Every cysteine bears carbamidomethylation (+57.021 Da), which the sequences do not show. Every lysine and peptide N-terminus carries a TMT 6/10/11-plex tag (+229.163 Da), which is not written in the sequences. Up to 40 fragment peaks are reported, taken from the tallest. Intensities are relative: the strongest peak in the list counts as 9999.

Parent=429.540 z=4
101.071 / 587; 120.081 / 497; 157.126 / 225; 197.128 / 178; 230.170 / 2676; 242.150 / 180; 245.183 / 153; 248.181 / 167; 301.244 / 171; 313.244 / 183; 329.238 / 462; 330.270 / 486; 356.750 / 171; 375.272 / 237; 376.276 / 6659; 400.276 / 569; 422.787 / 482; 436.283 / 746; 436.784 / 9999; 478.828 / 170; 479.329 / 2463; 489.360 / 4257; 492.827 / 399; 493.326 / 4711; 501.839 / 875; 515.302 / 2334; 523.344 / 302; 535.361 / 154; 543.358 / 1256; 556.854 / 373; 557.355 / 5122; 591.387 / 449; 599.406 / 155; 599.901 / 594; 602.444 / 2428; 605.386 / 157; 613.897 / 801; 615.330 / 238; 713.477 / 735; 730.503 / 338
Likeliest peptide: VADKIQLIK - 99%
Mods: only the fixed ones
Share of listed intensity explained: 80%
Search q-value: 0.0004
Source protein: Phosphoglycerate kinase 2 (PGK2, P07205)
Measured neutral mass: 1714.131 Da
Order taken from the database: none
Annotation: 376.276 (y1 +K) | 489.360 (y2 +I) | 245.183 (y2^2+) | 602.444 (y3 +L) | 730.503 (y4 +Q) | 329.238 (b1 +V) | 400.276 (b2 +A) | 515.302 (b3 +D) | 436.784 (b4^2+ +K) | 493.326 (b5^2+ +I) | 557.355 (b6^2+ +Q) | 613.897 (b7^2+ +L) | 713.477 (y4-NH3) | 605.386 (b7-NH3^2+) | 301.244 (a1) | 242.150 (internal-IQ) | 599.406 (internal-KIQ) | 101.071 (imm. Q) | 230.170 (whole tag)

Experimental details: Sample origin: Homo sapiens. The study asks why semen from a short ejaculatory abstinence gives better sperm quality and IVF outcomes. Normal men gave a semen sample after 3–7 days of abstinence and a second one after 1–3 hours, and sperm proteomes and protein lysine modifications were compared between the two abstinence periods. Conditions of this sample: material: sperm from semen; clinical group: normal. Cleaved with trypsin. Instrument: Orbitrap Fusion (fragmentation by HCD).